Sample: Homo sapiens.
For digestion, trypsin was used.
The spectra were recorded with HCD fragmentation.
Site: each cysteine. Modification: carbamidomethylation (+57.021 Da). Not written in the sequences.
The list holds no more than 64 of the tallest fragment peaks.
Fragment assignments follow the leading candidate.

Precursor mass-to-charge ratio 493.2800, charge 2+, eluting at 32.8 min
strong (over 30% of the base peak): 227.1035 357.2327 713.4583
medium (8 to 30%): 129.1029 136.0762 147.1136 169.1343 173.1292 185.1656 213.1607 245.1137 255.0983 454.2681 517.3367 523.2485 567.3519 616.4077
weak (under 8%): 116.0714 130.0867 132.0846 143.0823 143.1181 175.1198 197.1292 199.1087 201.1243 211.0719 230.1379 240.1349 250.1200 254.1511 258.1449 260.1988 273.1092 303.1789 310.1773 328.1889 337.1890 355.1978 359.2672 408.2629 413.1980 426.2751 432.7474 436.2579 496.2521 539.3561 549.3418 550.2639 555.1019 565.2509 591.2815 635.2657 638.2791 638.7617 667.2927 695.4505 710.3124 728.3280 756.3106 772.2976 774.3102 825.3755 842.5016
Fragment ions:
y1+ +K 147.1136
y2+ +L 260.1988
y3+ +V 359.2672
y5+ +GT 517.3367
y6+ +V 616.4077
y7+ +P 713.4583
y7++ 357.2327
y8+ +E 842.5016
b2+ +(ac)-TE 273.1092
y1-H2O+ 129.1029
y1-NH3+ 130.0867
y7-H2O+ 695.4505
b2-H2O+ 255.0983
a1+ 116.0714
a2+ 245.1137
internal-PV-CO 169.1343
internal-TV-CO 173.1292
internal-VL-CO 185.1656
internal-PV 197.1292
internal-EP-CO 199.1087
internal-TV 201.1243
internal-VL 213.1607
internal-EP 227.1035
internal-VGT-H2O 240.1349
internal-PVG 254.1511
internal-VGT 258.1449
internal-PVGT 355.1978
internal-PVGTV 454.2681
internal-PVGTVL 567.3519
Leading candidate: (ac)-TEPVGTVLK
Confidence in the match: 90%
Mods: acetylation on the N-terminus
Formula: C44H76N10O15
Calculated mass: 984.5492 Da
Precursor error: -3.8 ppm
Cleavages seen: 7 of 8
Protein match: Prostaglandin reductase 3 (PTGR3, Q8N4Q0)
Protein positions: 226-234
Species: Homo sapiens
Stretches of unproven order: G5-T6